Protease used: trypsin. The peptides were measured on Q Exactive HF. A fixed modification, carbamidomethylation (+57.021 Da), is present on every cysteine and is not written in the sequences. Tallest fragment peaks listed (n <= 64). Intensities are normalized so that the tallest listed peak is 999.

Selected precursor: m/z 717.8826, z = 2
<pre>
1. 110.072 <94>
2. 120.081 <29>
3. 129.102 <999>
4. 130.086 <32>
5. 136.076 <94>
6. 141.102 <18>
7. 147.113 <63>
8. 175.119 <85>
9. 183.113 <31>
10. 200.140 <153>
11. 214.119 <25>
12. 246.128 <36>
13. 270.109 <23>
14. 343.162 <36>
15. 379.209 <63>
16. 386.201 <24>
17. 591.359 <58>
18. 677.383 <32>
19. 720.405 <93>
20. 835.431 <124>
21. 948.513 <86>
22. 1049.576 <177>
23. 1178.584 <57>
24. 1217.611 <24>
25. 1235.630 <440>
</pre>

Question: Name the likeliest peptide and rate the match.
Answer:
1) AKGETIDEIVGFR (prob. 99%)

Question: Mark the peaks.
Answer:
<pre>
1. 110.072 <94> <n/a>
2. 120.081 <29> <imm. F>
3. 129.102 <999> <n/a>
4. 130.086 <32> <n/a>
5. 136.076 <94> <n/a>
6. 141.102 <18> <n/a>
7. 147.113 <63> <n/a>
8. 175.119 <85> <y1>
9. 183.113 <31> <b2-NH3>
10. 200.140 <153> <b2>
11. 214.119 <25> <n/a>
12. 246.128 <36> <n/a>
13. 270.109 <23> <n/a>
14. 343.162 <36> <n/a>
15. 379.209 <63> <y3>
16. 386.201 <24> <b4>
17. 591.359 <58> <y5>
18. 677.383 <32> <n/a>
19. 720.405 <93> <y6>
20. 835.431 <124> <y7>
21. 948.513 <86> <y8>
22. 1049.576 <177> <y9>
23. 1178.584 <57> <n/a>
24. 1217.611 <24> <y11-H2O>
25. 1235.630 <440> <y11>
</pre>